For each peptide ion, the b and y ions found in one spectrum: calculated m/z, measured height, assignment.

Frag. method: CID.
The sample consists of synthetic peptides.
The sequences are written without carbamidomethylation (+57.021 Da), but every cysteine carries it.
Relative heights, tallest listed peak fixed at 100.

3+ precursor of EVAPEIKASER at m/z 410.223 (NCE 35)
175.1190;1% y_1+
196.1004;1% y_3++
229.1183;1% b_2+
231.6190;1% y_4++
295.6665;8% y_5++
300.1554;1% b_3+
304.1616;1% y_2+
352.2085;5% y_6++
384.2185;1% b_7++
391.1936;2% y_3+
416.7298;7% y_7++
419.7371;1% b_8++
462.2307;2% y_4+
463.2531;1% b_9++
465.2562;100% y_8++
500.7747;25% y_9++
526.2507;1% b_5+
527.7744;1% b_10++
550.3090;1% y_10++
590.3256;1% y_5+
639.3348;1% b_6+
703.4097;1% y_6+
832.4523;1% y_7+
929.5051;1% y_8+

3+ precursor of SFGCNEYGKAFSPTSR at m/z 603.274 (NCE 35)
175.1190;1% y_1+
182.1030;1% y_3++
230.6293;1% y_4++
235.1077;5% b_2+
262.1510;1% y_2+
274.1454;1% y_5++
292.1292;1% b_3+
347.6796;1% y_6++
363.1987;1% y_3+
383.1981;1% y_7++
447.2456;1% y_8++
452.1598;1% b_4+
460.2514;8% y_4+
475.7563;3% y_9++
522.2162;1% b_9++
547.2834;10% y_5+
557.2880;5% y_10++
557.7347;5% b_10++
566.2028;1% b_5+
621.8093;2% y_11++
631.2690;3% b_11++
674.7850;2% b_12++
678.8307;4% y_12++
694.3519;6% y_6+
695.2454;2% b_6+
723.3113;1% b_13++
758.8461;6% y_13++
765.3890;2% y_7+
773.8352;1% b_14++
787.3568;100% y_14++
817.3512;1% b_15++
858.3087;1% b_7+
860.8911;1% y_15++
893.4839;1% y_8+
915.3301;1% b_8+
950.5054;1% y_9+
1043.4250;1% b_9+
1113.5687;1% y_10+
1114.4623;1% b_10+
1261.5306;1% b_11+
1348.5626;1% b_12+

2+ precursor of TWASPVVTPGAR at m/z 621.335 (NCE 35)
175.1190;1% y_1+
246.1561;1% y_2+
288.1343;37% b_2+
303.1775;1% y_3+
350.2110;1% y_7++
359.1714;14% b_3+
398.7374;5% y_8++
400.2303;19% y_4+
442.2534;4% y_9++
446.2034;29% b_4+
477.7720;1% y_10++
501.2780;25% y_5+
543.2562;1% b_5+
570.8116;2% y_11++
600.3464;10% y_6+
642.3246;3% b_6+
699.4148;3% y_7+
741.3930;11% b_7+
796.4676;100% y_8+
842.4407;8% b_8+
883.4996;34% y_9+
939.4935;1% b_9+
954.5367;54% y_10+
996.5149;1% b_10+
1067.5520;1% b_11+
1140.6160;1% y_11+

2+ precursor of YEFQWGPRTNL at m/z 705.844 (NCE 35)
246.1448;2% y_2+
293.1132;23% b_2+
329.1876;1% y_6++
347.1925;2% y_3+
422.2272;1% y_7++
440.1816;9% b_3+
486.2565;1% y_8++
503.2936;3% y_4+
559.7907;30% y_9++
568.2402;12% b_4+
583.2749;3% b_9++
600.3464;47% y_5+
624.3120;4% y_10++
640.2964;28% b_10++
657.3679;100% y_6+
754.3195;29% b_5+
811.3409;15% b_6+
843.4471;63% y_7+
908.3937;1% b_7+
971.5057;17% y_8+
1064.4949;7% b_8+
1118.5741;23% y_9+
1165.5425;6% b_9+
1247.6167;1% y_10+
1279.5854;1% b_10+

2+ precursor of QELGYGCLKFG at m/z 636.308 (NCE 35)
223.1077;44% y_2+
258.1085;13% b_2+
341.1731;1% y_6++
351.2027;37% y_3+
371.1925;15% b_3+
422.7047;3% y_7++
428.2140;2% b_4+
451.2155;8% y_8++
464.2867;19% y_4+
507.7575;27% y_9++
525.2579;11% b_9++
572.2788;4% y_10++
591.2773;14% b_5+
598.7921;51% b_10++
624.3174;13% y_5+
648.2988;6% b_6+
681.3389;100% y_6+
808.3294;6% b_7+
844.4022;20% y_7+
901.4236;52% y_8+
921.4135;32% b_8+
1014.5077;43% y_9+
1049.5084;32% b_9+
1143.5503;1% y_10+
1196.5769;1% b_10+

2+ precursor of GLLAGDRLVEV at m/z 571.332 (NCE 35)
171.1128;1% b_2+
247.1288;16% y_2+
284.1969;9% b_3+
308.1949;1% y_5++
342.1954;1% b_7++
346.1973;5% y_3+
355.2340;7% b_4+
394.2191;1% y_7++
398.7374;1% b_8++
412.2554;2% b_5+
429.7376;1% y_8++
448.2716;8% b_9++
459.2813;2% y_4+
486.2797;14% y_9++
512.7929;100% b_10++
527.2824;1% b_6+
615.3824;1% y_5+
683.3835;4% b_7+
730.4094;3% y_6+
787.4308;20% y_7+
796.4676;14% b_8+
858.4680;12% y_8+
895.5359;83% b_9+
971.5520;2% y_9+
1024.5786;10% b_10+

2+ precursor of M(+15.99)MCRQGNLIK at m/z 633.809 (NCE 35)
260.1969;15% y_2+
279.0832;7% b_2+
362.1404;13% b_5++
373.2809;100% y_3+
487.3239;57% y_4+
494.7715;15% y_8++
504.2146;24% b_8++
544.3453;59% y_5+
560.2917;37% y_9++
672.4039;2% y_6+
723.2735;7% b_5+
780.2950;43% b_6+
828.5050;5% y_7+
894.3379;8% b_7+
988.5356;46% y_8+
1007.4219;11% b_8+
1119.5762;40% y_9+
1120.5060;27% b_9+

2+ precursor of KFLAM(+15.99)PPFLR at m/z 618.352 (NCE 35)
175.1190;1% y_1+
276.1707;7% b_2+
288.2030;1% y_2+
304.1673;1% b_5++
315.1921;1% y_5++
352.6936;1% b_6++
388.7098;2% y_6++
389.2547;8% b_3+
401.2200;1% b_7++
424.2284;3% y_7++
435.2714;1% y_3+
460.2918;10% b_4+
474.7542;1% b_8++
480.7704;2% y_8++
531.2963;1% b_9++
532.3242;5% y_4+
554.3046;12% y_9++
607.3272;17% b_5+
629.3770;100% y_5+
704.3800;1% b_6+
776.4124;25% y_6+
801.4327;1% b_7+
847.4495;44% y_7+
948.5012;2% b_8+
960.5335;46% y_8+
1061.5852;5% b_9+
1107.6019;41% y_9+

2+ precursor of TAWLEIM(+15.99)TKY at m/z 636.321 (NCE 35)
182.0812;8% y_1+
310.1761;7% y_2+
359.1714;22% b_3+
411.2238;9% y_3+
457.2386;1% y_7++
472.2554;25% b_4+
545.7837;100% b_9++
550.2783;59% y_8++
558.2592;13% y_4+
601.2980;27% b_5+
671.3433;13% y_5+
714.3821;31% b_6+
800.3859;30% y_6+
861.4175;13% b_7+
913.4699;19% y_7+
962.4652;19% b_8+
1090.5602;56% b_9+
1099.5492;13% y_8+